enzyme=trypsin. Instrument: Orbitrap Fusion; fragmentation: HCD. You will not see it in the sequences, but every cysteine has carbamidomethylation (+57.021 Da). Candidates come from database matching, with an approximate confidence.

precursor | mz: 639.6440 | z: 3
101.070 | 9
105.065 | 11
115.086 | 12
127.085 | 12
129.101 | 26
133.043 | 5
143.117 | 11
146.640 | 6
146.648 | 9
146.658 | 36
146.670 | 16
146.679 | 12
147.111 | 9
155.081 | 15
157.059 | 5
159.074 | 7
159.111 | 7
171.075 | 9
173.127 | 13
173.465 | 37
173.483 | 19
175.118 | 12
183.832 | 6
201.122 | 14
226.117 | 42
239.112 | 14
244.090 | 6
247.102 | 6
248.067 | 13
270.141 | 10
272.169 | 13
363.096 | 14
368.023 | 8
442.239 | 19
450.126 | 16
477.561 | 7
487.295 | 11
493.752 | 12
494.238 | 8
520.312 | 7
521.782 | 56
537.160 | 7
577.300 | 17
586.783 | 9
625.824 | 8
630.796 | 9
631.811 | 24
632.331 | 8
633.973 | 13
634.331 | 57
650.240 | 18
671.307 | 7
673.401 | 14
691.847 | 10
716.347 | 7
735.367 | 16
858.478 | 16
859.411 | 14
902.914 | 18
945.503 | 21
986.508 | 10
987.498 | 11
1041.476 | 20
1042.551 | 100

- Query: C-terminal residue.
  The residue is arginine (R).

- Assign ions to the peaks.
  175.118: y1, 272.169: y2, 487.295: y4, 673.401: y6, 858.478: y9, 945.503: y10, 1042.551: y11, 521.782: y11^2+, 634.331: y13^2+, 691.847: y14^2+, 735.367: y15^2+, 201.122: b2, 650.240: b6, 577.300: y12-NH3^2+, 625.824: y13-NH3^2+, 270.141: b3-H2O, 173.127: a2, 159.074: internal-AS, 226.117: internal-PQ, 248.067: internal-SC, 363.096: internal-CSD, 450.126: internal-SCSD, 101.070: Q immonium, 133.043: C(cam) immonium

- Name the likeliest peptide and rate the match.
  LSSCSDPQPSGGASVSKPR, firm

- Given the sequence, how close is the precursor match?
  Theoretical m/z = 639.6425, thus error = +2.3 ppm.

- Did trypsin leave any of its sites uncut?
  None.